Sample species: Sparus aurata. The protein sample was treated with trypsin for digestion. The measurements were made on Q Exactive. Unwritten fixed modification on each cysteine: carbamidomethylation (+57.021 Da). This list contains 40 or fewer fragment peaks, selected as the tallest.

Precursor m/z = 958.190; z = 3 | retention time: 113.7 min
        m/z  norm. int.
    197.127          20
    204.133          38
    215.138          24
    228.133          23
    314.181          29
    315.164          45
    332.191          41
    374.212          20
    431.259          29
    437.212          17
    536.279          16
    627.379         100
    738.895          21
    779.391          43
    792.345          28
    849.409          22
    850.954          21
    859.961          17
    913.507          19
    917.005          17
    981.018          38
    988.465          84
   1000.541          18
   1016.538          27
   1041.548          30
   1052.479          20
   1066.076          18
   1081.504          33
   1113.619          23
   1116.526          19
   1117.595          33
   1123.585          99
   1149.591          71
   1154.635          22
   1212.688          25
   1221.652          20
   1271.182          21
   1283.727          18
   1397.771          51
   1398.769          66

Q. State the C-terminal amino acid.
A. K = lysine.

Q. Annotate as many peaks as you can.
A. 204.133 y2+, 332.191 y3+, 431.259 y4+, 627.379 y6+, 1041.548 y10+, 1154.635 y11+, 913.507 b8+, 1000.541 b9+, 1113.619 b10+, 1212.688 b11+, 1283.727 b12+, 1397.771 b13+, 859.961 b16++, 981.018 b18++, 1016.538 b19++, 1066.076 b20++, 1123.585 b21++, 1221.652 b23++, 1271.182 b24++, 314.181 y3-H2O+, 315.164 y3-NH3+, 850.954 b16-H2O++, 197.127 internal-PV, 215.138 internal-IT, 228.133 internal-NI, 1398.769 b13+ 13C

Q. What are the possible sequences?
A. VTDRNITLSLVANPSHLEAVDPVVQGK 0.99

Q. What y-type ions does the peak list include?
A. y2, y3, y4, y6, y10 and y11.

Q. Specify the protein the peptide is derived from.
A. 2-oxoglutarate dehydrogenase complex component E1 (OGDH, A0A671TLQ0), residues 392 to 418.

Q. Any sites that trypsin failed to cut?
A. Cleavage did not occur after R4; the total is 1.

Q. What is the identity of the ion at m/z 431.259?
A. The peak at m/z 431.259 is the ion y4+, which here means the last 4 residues (VQGK), charge 1+.